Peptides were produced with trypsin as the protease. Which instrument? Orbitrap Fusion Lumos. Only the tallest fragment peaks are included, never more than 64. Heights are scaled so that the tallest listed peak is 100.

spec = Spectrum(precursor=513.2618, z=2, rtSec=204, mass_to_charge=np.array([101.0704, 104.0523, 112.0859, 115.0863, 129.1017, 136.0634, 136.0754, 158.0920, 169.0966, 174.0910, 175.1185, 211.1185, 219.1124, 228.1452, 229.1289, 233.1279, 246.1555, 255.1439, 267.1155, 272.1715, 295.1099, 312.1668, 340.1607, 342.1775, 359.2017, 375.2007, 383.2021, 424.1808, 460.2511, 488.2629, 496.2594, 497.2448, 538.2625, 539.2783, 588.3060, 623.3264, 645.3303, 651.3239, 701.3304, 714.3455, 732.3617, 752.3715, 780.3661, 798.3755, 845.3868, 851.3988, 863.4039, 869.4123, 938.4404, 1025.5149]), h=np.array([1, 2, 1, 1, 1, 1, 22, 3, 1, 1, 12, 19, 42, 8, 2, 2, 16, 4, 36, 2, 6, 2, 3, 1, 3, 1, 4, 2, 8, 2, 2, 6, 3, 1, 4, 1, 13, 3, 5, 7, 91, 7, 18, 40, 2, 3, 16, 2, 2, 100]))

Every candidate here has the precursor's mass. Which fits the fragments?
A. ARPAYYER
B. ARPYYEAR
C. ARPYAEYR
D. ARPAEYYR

Answer: B (ARPYYEAR). The b and y ion matches total 5 for A, 11 for B, 7 for C and 5 for D.

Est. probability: 99%
Ion assignments:
y1 175.1185
y2 246.1555
y3 375.2007
y4 538.2625
y5 701.3304
y6 798.3755
b2 228.1452
b4 488.2629
b5 651.3239
b6 780.3661
b7 851.3988
y1-NH3 158.0920
y2-NH3 229.1289
b2-NH3 211.1185
a5 623.3264
a6 752.3715
parent 1025.5149
immonium R-NH3 112.0859
immonium Y 136.0754
Likely interfering peptide: YMSGQTSPR/2 at m/z 513.74, with y2 272.1715, b2 295.1099, y3 359.2017, y4 460.2511, y5 588.3060, y6 645.3303, y7 732.3617, y8 863.4039